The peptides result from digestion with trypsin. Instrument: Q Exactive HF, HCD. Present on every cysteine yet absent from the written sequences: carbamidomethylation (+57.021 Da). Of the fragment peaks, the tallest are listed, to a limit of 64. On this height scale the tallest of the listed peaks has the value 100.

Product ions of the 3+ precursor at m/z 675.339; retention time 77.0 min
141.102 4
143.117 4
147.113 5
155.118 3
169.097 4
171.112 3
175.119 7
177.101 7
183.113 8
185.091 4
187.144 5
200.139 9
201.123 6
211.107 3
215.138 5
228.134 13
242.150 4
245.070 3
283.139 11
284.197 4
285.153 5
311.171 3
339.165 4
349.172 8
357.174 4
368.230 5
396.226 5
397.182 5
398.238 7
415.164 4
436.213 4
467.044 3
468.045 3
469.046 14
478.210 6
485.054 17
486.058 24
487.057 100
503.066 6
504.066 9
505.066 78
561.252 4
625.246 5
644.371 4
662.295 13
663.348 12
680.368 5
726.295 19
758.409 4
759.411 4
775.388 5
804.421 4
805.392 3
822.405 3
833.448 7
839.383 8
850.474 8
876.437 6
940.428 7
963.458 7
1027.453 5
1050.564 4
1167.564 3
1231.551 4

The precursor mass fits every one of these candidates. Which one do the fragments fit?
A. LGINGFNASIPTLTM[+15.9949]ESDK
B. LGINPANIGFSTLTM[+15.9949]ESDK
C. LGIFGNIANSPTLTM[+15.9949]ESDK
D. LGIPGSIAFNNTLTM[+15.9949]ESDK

B, LGINPANIGFSTLTM[+15.9949]ESDK. Tally of matched b and y ions: 10 for A, 14 for B, 9 for C and 9 for D.

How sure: 0.99
Matched peaks: 147.113: y1, 349.172: y3, 478.210: y4, 625.246: y5, 726.295: y6, 839.383: y7, 940.428: y8, 1027.453: y9, 1231.551: y11, 171.112: b2, 284.197: b3, 398.238: b4, 680.368: b7, 850.474: b9, 561.252: y5-CH4SO, 662.295: y6-CH4SO, 963.458: y9-CH4SO, 663.348: b7-NH3, 833.448: b9-NH3, 143.117: a2, 283.139: int(NPA), 285.153: int(GIN), 396.226: int(INPA), 397.182: int(NPAN)